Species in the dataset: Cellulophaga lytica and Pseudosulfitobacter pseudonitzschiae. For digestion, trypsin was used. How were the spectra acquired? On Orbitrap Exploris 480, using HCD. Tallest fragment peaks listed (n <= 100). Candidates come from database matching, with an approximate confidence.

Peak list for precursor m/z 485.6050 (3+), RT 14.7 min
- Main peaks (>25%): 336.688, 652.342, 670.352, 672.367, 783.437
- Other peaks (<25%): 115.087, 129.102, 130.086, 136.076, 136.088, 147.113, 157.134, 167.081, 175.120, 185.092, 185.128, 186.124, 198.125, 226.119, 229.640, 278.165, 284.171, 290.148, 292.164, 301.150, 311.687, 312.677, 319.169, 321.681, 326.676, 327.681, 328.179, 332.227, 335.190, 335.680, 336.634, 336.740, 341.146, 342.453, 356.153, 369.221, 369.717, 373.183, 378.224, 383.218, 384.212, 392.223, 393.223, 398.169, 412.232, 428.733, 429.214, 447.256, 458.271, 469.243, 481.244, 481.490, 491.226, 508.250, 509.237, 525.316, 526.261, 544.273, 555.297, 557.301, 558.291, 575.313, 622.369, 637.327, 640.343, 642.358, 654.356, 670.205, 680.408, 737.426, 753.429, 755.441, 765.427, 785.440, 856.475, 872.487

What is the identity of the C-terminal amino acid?
Lysine (K)

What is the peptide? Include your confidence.
* SRELPSLPQDGKK (confidence 0.99)

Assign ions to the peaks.
129.102 [y1-H2O], 130.086 [y1-NH3], 147.113 [y1], 167.081 [internal-PS-H2O], 185.092 [internal-PS], 186.124 [internal-GK], 198.125 [internal-PQ-CO], 226.119 [internal-PQ], 292.164 [b5²⁺], 301.150 [internal-DGK], 326.676 [b6-H2O²⁺], 327.681 [y6-H2O²⁺], 332.227 [y3], 335.680 [b6²⁺], 336.688 [y6²⁺], 341.146 [internal-PQD], 356.153 [b3-NH3], 373.183 [b3], 383.218 [b7-H2O²⁺], 392.223 [b7²⁺], 398.169 [internal-PQDG], 447.256 [y4], 469.243 [b4-NH3], 526.261 [internal-PQDGK], 557.301 [y5-H2O], 558.291 [y5-NH3], 575.313 [y5], 642.358 [a6], 652.342 [b6-H2O], 654.356 [y6-H2O], 670.352 [b6], 672.367 [y6], 755.441 [a7], 765.427 [b7-H2O], 783.437 [b7], 872.487 [y8]

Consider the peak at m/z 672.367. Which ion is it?
m/z 672.367 is labelled y6, which refers to the last 6 residues (PQDGKK), charge 1+.